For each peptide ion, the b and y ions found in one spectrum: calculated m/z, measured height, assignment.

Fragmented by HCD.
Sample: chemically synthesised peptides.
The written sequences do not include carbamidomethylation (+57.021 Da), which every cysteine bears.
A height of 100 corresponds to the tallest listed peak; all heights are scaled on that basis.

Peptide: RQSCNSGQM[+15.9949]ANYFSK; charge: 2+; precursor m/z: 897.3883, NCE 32
147.113 (42) = y1+
234.145 (100) = y2+
285.167 (16) = b2+
381.213 (84) = y3+
459.696 (16) = b8++
532.230 (11) = b4+
533.214 (47) = b9++
544.277 (37) = y4+
568.732 (16) = b10++
625.754 (32) = b11++
646.273 (26) = b5+
658.320 (21) = y5+
707.285 (47) = b12++
729.357 (16) = y6+
733.305 (32) = b6+
790.326 (26) = b7+
876.392 (5) = y7+
918.385 (74) = b8+
1065.420 (26) = b9+
1136.457 (21) = b10+
1250.500 (42) = b11+
1413.563 (26) = b12+
1560.632 (11) = b13+
1647.664 (11) = b14+

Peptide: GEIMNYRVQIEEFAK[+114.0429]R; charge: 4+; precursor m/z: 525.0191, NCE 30
175.119 (8) = y1+
187.071 (41) = b2+
244.651 (2) = y3++
300.155 (15) = b3+
318.185 (10) = y4++
382.706 (4) = y5++
417.257 (16) = y2+
447.227 (2) = y6++
488.294 (34) = y3+
503.769 (3) = y7++
546.269 (3) = b9++
556.294 (3) = y12+++
599.974 (9) = y13+++
617.333 (3) = y9++
635.362 (39) = y4+
637.668 (4) = y14+++
667.332 (2) = b11++
695.383 (9) = y10++
764.405 (41) = y5+
776.915 (26) = y11++
833.937 (100) = y12++
864.403 (2) = b7+
893.448 (23) = y6+
899.457 (41) = y13++
1006.532 (7) = y7+
1091.530 (3) = b9+

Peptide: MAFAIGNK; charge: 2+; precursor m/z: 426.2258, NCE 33
147.113 (35) = y1+
203.085 (60) = b2+
216.134 (8) = y4++
261.156 (41) = y2+
318.177 (100) = y3+
325.187 (2) = y6++
350.153 (19) = b3+
421.190 (3) = b4+
431.261 (81) = y4+
502.298 (78) = y5+
649.367 (84) = y6+
720.404 (59) = y7+

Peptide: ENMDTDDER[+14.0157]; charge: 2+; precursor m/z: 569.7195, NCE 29
189.135 (19) = y1+
244.093 (32) = b2+
318.177 (35) = y2+
433.204 (22) = y3+
448.177 (3) = y7++
548.231 (43) = y4+
649.279 (75) = y5+
764.306 (100) = y6+
895.346 (54) = y7+

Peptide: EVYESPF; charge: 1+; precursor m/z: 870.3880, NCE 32
166.086 (4) = y1+
229.118 (28) = b2+
263.139 (100) = y2+
350.171 (27) = y3+
392.182 (16) = b3+
521.224 (8) = b4+

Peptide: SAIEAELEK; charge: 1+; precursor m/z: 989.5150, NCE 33
147.113 (30) = y1+
159.076 (17) = b2+
272.160 (66) = b3+
276.155 (35) = y2+
389.239 (84) = y3+
401.203 (83) = b4+
472.240 (87) = b5+
518.282 (52) = y4+
589.319 (74) = y5+
601.283 (100) = b6+
714.367 (16) = b7+
718.362 (45) = y6+
831.446 (17) = y7+
843.409 (7) = b8+
902.483 (4) = y8+

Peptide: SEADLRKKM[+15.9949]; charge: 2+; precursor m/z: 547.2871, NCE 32
166.053 (100) = y1+
217.082 (71) = b2+
288.119 (6) = b3+
294.148 (12) = y2+
346.218 (36) = y5++
403.146 (11) = b4+
403.731 (9) = y6++
422.243 (8) = y3+
439.250 (69) = y7++
464.764 (70) = b8++
503.771 (19) = y8++
578.344 (10) = y4+
672.331 (7) = b6+
691.428 (30) = y5+
800.426 (39) = b7+
806.455 (29) = y6+
877.492 (45) = y7+
928.521 (33) = b8+

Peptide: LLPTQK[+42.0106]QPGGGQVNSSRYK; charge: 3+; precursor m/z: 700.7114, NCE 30
227.175 (6) = b2+
377.696 (2) = y6++
427.230 (3) = y7++
519.770 (1) = y9++
548.281 (1) = y10++
553.309 (2) = y4+
576.791 (1) = y11++
625.318 (100) = y12++
640.341 (4) = y5+
689.347 (3) = y13++
754.384 (11) = y6+
774.400 (8) = y14++
838.429 (6) = y15++
853.453 (5) = y7+
888.953 (7) = y16++
937.479 (32) = y17++
1095.554 (1) = y10+
1152.576 (1) = y11+
1249.628 (11) = y12+
1377.687 (1) = y13+